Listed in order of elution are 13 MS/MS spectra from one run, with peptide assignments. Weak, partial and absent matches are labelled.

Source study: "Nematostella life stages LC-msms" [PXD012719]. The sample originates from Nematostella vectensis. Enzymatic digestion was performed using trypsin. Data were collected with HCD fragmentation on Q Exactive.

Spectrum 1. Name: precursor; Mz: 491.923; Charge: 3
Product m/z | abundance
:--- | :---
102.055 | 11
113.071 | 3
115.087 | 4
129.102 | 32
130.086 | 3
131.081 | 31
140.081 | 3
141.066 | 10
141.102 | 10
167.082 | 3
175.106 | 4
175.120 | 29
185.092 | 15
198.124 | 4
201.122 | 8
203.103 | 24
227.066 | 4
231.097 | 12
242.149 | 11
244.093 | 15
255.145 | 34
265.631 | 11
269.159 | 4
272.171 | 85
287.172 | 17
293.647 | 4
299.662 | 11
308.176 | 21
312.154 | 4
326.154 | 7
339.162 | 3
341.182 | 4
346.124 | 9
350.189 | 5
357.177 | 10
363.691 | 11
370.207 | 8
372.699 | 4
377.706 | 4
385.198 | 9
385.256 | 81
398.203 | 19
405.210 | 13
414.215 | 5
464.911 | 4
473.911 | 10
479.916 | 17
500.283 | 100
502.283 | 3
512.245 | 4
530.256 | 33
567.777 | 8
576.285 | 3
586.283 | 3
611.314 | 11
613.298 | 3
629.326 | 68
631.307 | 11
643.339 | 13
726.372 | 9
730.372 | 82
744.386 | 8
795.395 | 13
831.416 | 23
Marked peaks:
  175.120 y1 +R
  272.171 y2 +P
  385.256 y3 +I
  500.283 y4 +D
  629.326 y5 +E
  730.372 y6 +T
  831.416 y7 +T
  287.172 b2 +[Carbamidomethyl]-TK
  530.256 b4 +QD
  265.631 b4(2+)
  643.339 b5 +L
  744.386 b6 +T
  372.699 b6(2+)
  255.145 y2-NH3
  611.314 y5-H2O
  357.177 y6-NH3(2+)
  269.159 b2-H2O
  398.203 b3-NH3
  512.245 b4-H2O
  726.372 b6-H2O
  363.691 b6-H2O(2+)
  414.215 b7-H2O(2+)
  131.081 a1
  175.106 int(TT-CO)
  185.092 int(TT-H2O)
  203.103 int(TT)
  231.097 int(TE)
  244.093 int(QD)
  346.124 int(TED)
  102.055 E immonium
Peptide matches:
- [Carbamidomethyl]-TKQDLTTEDIPR, probability 0.50
- TK[Carbamidomethyl]QDLTTEDIPR, probability 0.25

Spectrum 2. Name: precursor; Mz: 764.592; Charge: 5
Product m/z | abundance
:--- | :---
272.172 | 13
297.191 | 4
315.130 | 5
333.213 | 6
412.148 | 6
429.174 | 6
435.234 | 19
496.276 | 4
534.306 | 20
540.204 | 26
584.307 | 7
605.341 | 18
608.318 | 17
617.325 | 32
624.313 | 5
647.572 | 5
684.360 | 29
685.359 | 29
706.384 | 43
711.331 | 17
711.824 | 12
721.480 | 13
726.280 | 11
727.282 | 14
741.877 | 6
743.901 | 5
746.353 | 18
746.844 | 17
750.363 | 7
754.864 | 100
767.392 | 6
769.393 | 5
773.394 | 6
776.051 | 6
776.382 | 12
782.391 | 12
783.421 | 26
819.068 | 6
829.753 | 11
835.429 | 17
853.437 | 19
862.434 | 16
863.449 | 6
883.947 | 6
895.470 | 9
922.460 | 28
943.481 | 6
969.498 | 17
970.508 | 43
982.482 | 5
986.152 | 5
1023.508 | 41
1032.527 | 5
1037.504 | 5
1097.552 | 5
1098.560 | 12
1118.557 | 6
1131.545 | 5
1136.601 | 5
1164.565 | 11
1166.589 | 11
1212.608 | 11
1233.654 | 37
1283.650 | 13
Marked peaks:
  272.172 y2 +PR
  435.234 y3 +Y
  534.306 y4 +V
  605.341 y5 +A
  706.384 y6 +T
  835.429 y7 +E
  922.460 y8 +S
  1023.508 y9 +T
  1136.601 y10 +L
  1233.654 y11 +P
  617.325 y11(2+)
  743.901 y14(2+) +PGV
  883.947 b16(2+)
  1166.589 b21(2+)
  862.434 b24(3+) +PGV
  608.318 y11-H2O(2+)
  969.498 y18-NH3(2+)
  685.359 b12-H2O(2+)
Peptide matches:
- LQQQAQHPETIIQGGHPYPHAPGVPLTSETAVYPR via the M+1 peak, probability 0.75

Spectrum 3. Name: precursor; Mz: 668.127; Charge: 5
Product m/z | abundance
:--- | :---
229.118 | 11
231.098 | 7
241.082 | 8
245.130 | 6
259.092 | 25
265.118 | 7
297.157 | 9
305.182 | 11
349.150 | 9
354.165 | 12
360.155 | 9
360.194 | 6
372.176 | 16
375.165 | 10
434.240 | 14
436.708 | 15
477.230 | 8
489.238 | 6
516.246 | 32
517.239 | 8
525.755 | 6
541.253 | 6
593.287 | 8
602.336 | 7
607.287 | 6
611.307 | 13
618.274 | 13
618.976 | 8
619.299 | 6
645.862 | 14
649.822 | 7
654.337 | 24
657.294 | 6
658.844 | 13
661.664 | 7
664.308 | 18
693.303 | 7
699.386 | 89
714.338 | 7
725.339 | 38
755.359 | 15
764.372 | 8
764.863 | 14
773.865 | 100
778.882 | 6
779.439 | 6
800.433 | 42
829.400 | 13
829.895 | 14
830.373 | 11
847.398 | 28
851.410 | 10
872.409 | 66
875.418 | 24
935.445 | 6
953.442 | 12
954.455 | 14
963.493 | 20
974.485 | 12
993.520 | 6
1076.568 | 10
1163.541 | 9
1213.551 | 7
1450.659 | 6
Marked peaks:
  305.182 y3 +ASK
  477.230 y5 +GD
  693.303 y7 +SE
  830.373 y8 +H
  725.339 y14(2+)
  773.865 y15(2+) +P
  516.246 y15(3+)
  847.398 y16(2+) +F
  954.455 y18(2+) +TI
  541.253 b5
  654.337 b6 +I
  953.442 b9 +PDS
  525.755 b10(2+) +P
  1213.551 b11 +Y
  607.287 b11(2+)
  664.308 b12(2+) +N
  764.372 b14(2+) +VT
  764.863 y15-H2O(2+)
  935.445 b9-H2O
  517.239 b10-NH3(2+)
  755.359 b14-H2O(2+)
  375.165 int(PYN)
Peptide matches:
- FAGQHIPDSPYNVTIFPPSGHLQHSEGDASK via the M+3 peak, probability 0.98
Modifications: none
Elemental formula: C149H217N41O47
Monoisotopic mass: 3332.5851 Da
Bond coverage: 15 of 30

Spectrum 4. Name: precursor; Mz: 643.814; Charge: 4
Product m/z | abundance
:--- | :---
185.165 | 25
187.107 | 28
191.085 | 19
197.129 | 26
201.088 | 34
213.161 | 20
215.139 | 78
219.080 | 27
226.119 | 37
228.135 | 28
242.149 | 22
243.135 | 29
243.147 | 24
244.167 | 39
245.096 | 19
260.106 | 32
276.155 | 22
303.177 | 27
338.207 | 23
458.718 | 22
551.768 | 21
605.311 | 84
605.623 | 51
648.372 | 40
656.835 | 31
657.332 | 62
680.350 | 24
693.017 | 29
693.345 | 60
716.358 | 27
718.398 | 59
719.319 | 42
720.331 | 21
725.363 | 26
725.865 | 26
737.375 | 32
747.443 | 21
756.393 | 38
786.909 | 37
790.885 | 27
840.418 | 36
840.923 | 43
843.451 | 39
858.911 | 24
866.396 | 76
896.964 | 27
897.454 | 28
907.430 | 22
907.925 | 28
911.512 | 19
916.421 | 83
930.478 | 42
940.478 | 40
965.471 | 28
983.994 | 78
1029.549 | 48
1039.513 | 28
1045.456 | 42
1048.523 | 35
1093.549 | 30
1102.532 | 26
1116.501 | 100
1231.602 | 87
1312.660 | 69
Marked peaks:
  303.177 y2 +QR
  866.396 y7
  965.471 y8 +V
  1102.532 y9 +H
  551.768 y9(2+)
  1312.660 y11 +PI
  656.835 y11(2+)
  725.363 y12(2+) +H
  790.885 y13(2+) +M
  840.418 y14(2+) +V
  896.964 y15(2+) +L
  940.478 y16(2+) +S
  983.994 y17(2+) +S
  1048.523 y18(2+) +Q[Deamidated]
  716.358 y12-H2O(2+)
  1039.513 y18-H2O(2+)
  657.332 y11(2+) isotope
  725.865 y12(2+) isotope
  840.923 y14(2+) isotope
Peptide matches:
- SAMSVQ[Deamidated]SSLVMHPIHVFGTEEQR via the M+1 peak, probability 0.75
- SAMSVQSSLVMHPIHVFGTEEQR via the M+2 peak, probability 0.10

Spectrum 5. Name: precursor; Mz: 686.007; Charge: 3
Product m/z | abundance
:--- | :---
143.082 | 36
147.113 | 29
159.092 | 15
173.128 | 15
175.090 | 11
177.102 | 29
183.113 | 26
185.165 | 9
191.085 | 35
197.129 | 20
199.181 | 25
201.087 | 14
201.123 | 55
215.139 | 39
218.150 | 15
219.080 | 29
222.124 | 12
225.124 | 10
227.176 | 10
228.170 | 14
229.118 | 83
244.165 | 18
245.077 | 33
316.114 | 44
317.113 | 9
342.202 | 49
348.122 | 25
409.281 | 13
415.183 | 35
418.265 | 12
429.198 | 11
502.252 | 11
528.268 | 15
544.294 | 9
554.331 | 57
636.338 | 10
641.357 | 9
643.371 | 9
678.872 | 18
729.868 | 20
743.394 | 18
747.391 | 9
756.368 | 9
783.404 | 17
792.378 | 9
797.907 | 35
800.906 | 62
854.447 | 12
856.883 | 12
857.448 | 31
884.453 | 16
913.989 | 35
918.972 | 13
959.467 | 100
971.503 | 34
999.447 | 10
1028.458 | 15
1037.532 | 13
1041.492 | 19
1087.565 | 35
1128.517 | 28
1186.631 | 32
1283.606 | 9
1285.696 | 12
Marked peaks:
  147.113 y1 +K
  554.331 y6
  797.907 y15(2+)
  854.447 y16(2+) +I
  918.972 y17(2+) +E
  219.080 b2 +SM
  348.122 b3 +E
  1128.517 b10
  191.085 a2
Peptide matches:
- SMEIPRPMEGLMEPPGVGK via the M+1 peak, probability 0.85
Modifications: none
Elemental formula: C88H147N23O27S3
Monoisotopic mass: 2053.9999 Da
Bond coverage: 6 of 18

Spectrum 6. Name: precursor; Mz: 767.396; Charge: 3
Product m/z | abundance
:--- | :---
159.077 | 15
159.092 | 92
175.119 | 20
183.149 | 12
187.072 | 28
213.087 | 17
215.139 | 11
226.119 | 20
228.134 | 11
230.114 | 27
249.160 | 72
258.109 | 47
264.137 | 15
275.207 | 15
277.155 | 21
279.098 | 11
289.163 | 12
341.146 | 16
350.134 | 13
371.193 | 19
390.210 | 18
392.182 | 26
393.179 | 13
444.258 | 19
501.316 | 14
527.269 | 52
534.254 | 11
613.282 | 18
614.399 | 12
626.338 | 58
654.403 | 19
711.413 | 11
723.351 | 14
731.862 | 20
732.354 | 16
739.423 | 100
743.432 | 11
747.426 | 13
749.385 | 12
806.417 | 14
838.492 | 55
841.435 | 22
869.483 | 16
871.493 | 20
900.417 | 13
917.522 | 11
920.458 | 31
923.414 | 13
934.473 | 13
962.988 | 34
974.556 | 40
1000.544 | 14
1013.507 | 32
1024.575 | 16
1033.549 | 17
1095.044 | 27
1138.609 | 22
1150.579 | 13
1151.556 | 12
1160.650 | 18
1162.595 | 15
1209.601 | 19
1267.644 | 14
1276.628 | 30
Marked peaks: nothing assigned
Peptide matches: not identified

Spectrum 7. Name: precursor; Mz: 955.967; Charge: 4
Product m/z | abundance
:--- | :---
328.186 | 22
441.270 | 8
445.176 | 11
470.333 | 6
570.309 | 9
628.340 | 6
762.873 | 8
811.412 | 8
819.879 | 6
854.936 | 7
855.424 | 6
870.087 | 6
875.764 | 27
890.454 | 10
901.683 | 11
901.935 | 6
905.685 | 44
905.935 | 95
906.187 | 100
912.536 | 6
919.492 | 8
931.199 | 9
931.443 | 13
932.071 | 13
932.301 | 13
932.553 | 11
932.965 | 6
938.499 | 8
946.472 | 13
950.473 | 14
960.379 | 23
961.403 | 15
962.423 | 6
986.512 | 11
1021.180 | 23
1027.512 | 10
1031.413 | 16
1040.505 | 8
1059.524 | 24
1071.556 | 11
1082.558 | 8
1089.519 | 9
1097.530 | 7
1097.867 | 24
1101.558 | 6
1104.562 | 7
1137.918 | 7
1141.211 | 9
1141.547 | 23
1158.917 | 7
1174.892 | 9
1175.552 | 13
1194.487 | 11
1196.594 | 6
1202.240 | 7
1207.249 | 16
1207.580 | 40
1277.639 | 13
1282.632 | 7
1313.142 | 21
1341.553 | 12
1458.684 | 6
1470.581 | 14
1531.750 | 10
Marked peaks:
  961.403 y9
  1089.519 y10 +K
  819.879 y15(2+)
  932.965 y17(2+) +LI
  1021.180 y27(3+)
  1097.530 y29(3+) +DN
  1141.211 y30(3+) +M
  1174.892 y31(3+) +T
  1207.249 y32(3+) +P
  905.685 y32(4+)
  1082.558 b19-H2O(2+)
  905.935 y32(4+) isotope
  906.187 y32(4+) 2nd isotope
  1097.867 y29(3+) isotope
  1141.547 y30(3+) isotope
  1207.580 y32(3+) isotope
Peptide matches:
- VTPTMDNPQC[Carbamidomethyl]LDQIKDVLISEGYLKENGEQGEAK via the M+1 peak, probability 0.65
- VTPTMDNPQC[Carbamidomethyl]LDQ[Deamidated]IKDVLISEGYLKENGEQGEAK, probability 0.10

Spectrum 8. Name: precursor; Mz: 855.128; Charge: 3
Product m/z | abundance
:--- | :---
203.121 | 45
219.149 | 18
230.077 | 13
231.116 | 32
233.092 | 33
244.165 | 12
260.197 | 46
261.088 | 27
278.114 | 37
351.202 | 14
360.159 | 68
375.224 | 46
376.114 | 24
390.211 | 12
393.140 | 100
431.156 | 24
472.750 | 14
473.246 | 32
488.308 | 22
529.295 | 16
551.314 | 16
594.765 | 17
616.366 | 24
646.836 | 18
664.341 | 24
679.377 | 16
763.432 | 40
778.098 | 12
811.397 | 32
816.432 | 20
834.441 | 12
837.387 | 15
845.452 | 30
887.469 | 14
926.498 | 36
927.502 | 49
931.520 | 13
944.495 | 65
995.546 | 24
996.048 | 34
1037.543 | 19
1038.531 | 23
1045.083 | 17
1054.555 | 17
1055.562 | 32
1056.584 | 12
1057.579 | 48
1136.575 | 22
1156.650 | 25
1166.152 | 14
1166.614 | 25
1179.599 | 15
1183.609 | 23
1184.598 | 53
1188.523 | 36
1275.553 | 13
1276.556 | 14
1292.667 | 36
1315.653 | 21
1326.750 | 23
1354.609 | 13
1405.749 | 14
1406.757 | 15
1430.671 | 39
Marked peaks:
  351.202 y3 +GFK
  551.314 y5 +SI
  679.377 y6 +Q
  816.432 y7 +H
  887.469 y8 +A
  944.495 y9 +G
  472.750 y9(2+)
  1057.579 y10 +L
  529.295 y10(2+)
  1156.650 y11 +V
  1326.750 y13 +GI
  931.520 y18(2+)
  995.546 y20(2+) +GA
  1045.083 y21(2+) +V
  1166.152 y23(2+) +EI
  231.116 b2 +MV
  360.159 b3 +E
  473.246 b4 +I
  1136.575 b11
  1292.667 b13 +VG
  646.836 b13(2+)
  1405.749 b14 +I
  203.121 a2
  996.048 y20(2+) isotope
  1406.757 b14 isotope
Peptide matches:
- MVEIVGAHDLAVGIVLGAHQSIGFK via the M+2 peak, probability 0.90
Modifications: none
Elemental formula: C116H189N31O32S
Monoisotopic mass: 2560.3836 Da
Bond coverage: 16 of 24

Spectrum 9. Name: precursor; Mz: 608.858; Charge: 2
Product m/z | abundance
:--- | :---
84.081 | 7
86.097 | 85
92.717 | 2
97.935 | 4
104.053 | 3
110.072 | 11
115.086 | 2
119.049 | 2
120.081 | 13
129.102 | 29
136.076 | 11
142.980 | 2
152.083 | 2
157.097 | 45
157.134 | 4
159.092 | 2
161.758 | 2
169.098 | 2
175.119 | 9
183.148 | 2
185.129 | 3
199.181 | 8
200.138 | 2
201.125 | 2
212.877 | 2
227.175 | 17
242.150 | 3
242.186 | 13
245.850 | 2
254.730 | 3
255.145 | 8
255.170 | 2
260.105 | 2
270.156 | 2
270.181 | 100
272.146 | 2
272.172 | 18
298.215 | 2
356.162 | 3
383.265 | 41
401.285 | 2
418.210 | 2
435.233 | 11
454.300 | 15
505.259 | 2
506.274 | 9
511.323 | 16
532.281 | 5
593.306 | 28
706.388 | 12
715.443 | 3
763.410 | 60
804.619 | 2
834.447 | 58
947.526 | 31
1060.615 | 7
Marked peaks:
  175.119 y1 +R
  272.172 y2 +P
  435.233 y3 +Y
  506.274 y4 +A
  593.306 y5 +S
  706.388 y6 +I
  763.410 y7 +G
  834.447 y8 +A
  947.526 y9 +I
  1060.615 y10 +I
  157.097 b1 +[Carbamyl]-L
  270.181 b2 +I
  383.265 b3 +I
  454.300 b4 +A
  511.323 b5 +G
  255.145 y2-NH3
  418.210 y3-NH3
  129.102 a1
  242.186 a2
  157.134 int(IA-CO)
  185.129 int(IA)
  199.181 int(II-CO)
  201.125 int(IS)
  227.175 int(II)
  242.150 int(IAG)
  298.215 int(IIA)
  86.097 L/I immonium
  136.076 Y immonium
Peptide matches:
- [Carbamyl]-LIIAGISAYPR, probability 0.90
Modifications: carbamylation on the N-terminus
Elemental formula: C56H93N15O15
Monoisotopic mass: 1215.6976 Da
Bond coverage: 10 of 10

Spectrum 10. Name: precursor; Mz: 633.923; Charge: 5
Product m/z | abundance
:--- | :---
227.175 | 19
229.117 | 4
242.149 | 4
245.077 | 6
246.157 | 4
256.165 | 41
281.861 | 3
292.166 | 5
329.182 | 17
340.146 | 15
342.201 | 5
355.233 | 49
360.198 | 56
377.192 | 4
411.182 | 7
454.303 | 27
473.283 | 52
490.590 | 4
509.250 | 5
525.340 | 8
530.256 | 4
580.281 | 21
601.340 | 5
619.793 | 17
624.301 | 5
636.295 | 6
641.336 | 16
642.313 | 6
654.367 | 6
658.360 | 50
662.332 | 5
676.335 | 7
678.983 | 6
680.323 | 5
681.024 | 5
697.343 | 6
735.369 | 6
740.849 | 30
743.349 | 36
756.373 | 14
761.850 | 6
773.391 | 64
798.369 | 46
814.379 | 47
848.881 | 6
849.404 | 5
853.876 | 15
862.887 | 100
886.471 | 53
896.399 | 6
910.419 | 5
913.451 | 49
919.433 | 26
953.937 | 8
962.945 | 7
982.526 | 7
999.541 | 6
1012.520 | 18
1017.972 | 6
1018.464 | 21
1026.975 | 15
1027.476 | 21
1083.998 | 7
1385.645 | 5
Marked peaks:
  246.157 y2 +AR
  360.198 y3 +N
  473.283 y4 +I
  601.340 y5 +Q
  658.360 y6 +G
  773.391 y7 +D
  886.471 y8 +L
  999.541 y9 +I
  340.146 b3 +MAH
  411.182 b4 +A
  619.793 b11(2+)
  676.335 b12(2+) +L
  740.849 b13(2+) +E
  798.369 b14(2+) +D
  862.887 b15(2+) +E
  919.433 b16(2+) +L
  962.945 b17(2+) +S
  642.313 b17(3+)
  1026.975 b18(2+) +Q
  641.336 y6-NH3
  756.373 y7-NH3
  982.526 y9-NH3
  853.876 b15-H2O(2+)
  910.419 b16-H2O(2+)
  953.937 b17-H2O(2+)
  1017.972 b18-H2O(2+)
  1018.464 b18-NH3(2+)
  227.175 int(LI)
  229.117 int(LD)
  242.149 int(QL)
  245.077 int(ED)
  329.182 int(LSQ)
  342.201 int(ILD)
  355.233 int(QLI)
  1027.476 b18(2+) isotope
Peptide matches:
- MAHAFNTTVHQLEDELSQLILDGQINAR via the M+1 peak, probability 0.98
Modifications: none
Elemental formula: C136H218N40O45S
Monoisotopic mass: 3163.5720 Da
Bond coverage: 18 of 27

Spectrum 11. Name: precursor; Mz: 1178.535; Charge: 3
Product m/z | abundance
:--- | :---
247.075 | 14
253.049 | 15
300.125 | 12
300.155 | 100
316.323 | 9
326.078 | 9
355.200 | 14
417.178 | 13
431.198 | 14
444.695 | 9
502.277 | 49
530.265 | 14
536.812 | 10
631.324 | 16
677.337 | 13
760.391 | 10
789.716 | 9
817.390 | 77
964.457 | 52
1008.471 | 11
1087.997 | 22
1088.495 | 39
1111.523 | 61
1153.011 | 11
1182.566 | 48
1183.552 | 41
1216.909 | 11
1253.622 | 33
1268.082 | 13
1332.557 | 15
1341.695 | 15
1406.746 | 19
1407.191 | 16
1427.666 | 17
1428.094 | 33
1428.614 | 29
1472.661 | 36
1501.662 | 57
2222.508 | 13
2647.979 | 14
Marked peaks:
  502.277 y4
  631.324 y5 +E
  817.390 y7 +GE
  964.457 y8 +F
  1111.523 y9 +F
  1182.566 y10 +A
  1087.997 y19(2+)
  300.155 b3 +ALD
  431.198 b4 +M
  530.265 b5 +V
  677.337 b6 +F
  247.075 int(DM)
  1088.495 y19(2+) isotope
Peptide matches:
- ALDMVFGMDQFTPDSKEFSMAAFFGEEPVMR via the M+3 peak, probability 0.75
- ALDMVFGMDQ[Deamidated]FTPDSKEFSMAAFFGEEPVMR via the M+2 peak, probability 0.15

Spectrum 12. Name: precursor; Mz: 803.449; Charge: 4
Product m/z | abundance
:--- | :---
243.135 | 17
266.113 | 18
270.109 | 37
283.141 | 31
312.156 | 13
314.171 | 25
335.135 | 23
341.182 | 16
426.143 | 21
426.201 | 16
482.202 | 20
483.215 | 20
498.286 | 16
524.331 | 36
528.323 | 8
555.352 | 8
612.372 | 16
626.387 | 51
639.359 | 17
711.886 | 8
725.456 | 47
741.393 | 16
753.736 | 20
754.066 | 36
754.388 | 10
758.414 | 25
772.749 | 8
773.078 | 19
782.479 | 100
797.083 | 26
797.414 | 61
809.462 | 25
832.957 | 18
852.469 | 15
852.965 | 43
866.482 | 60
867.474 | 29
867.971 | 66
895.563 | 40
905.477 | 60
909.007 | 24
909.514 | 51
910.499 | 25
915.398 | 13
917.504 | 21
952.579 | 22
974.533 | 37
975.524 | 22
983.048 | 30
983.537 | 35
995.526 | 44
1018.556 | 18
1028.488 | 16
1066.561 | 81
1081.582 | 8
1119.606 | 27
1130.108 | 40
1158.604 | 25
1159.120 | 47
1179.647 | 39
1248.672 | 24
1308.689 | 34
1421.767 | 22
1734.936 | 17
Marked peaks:
  524.331 y4
  639.359 y5 +D
  809.462 y7 +GL
  866.482 y8 +G
  995.526 y9 +E
  1066.561 y10 +A
  1179.647 y11 +I
  1308.689 y12 +E
  1421.767 y13 +L
  1734.936 y16 +AEL
  867.971 y16(2+)
  917.504 y17(2+) +V
  974.533 y18(2+) +N
  1081.582 y20(2+) +DV
  1130.108 y21(2+) +P
  753.736 y21(3+)
  1158.604 y22(2+) +G
  772.749 y22(3+)
  555.352 b5
  626.387 b6 +A
  725.456 b7 +V
  782.479 b8 +G
  895.563 b9 +I
  952.579 b10 +G
  909.007 y17-NH3(2+)
  243.135 int(EL)
  270.109 int(GPD)
  312.156 int(PDV)
  314.171 int(VDV)
  754.066 y21(3+) isotope
  773.078 y22(3+) isotope
  909.514 y17-NH3(2+) isotope
Peptide matches:
- KVDVIAVGIGPDVNVAELLEIAEGGLDHVIR, probability 0.75

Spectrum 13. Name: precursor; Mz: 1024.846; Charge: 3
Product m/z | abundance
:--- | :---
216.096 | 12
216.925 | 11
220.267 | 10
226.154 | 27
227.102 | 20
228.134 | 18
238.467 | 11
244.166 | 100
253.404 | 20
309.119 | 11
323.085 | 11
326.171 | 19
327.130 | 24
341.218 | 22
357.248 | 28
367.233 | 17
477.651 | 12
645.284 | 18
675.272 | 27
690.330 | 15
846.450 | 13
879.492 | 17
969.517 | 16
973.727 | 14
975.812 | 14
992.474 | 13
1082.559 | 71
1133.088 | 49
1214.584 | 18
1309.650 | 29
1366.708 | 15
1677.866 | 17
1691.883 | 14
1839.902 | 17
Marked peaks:
  244.166 y2 +PK
  357.248 y3 +I
  879.492 y7
  1691.883 y14
  846.450 y14(2+)
  969.517 y16(2+) +VF
  1082.559 y18(2+) +PE
  1133.088 y19(2+) +T
  226.154 y2-H2O
  327.130 b3-H2O
  675.272 b6-H2O
  1214.584 b11-H2O
  216.096 int(SQ)
  227.102 int(PE)
  326.171 int(PEV)
  645.284 int(PEVFGD)
Peptide matches:
- ESQSNFLTPEVFGDILYNHFLFDIPK via the M+2 peak, probability 0.90
Modifications: none
Elemental formula: C145H208N32O42
Monoisotopic mass: 3069.5124 Da
Bond coverage: 7 of 25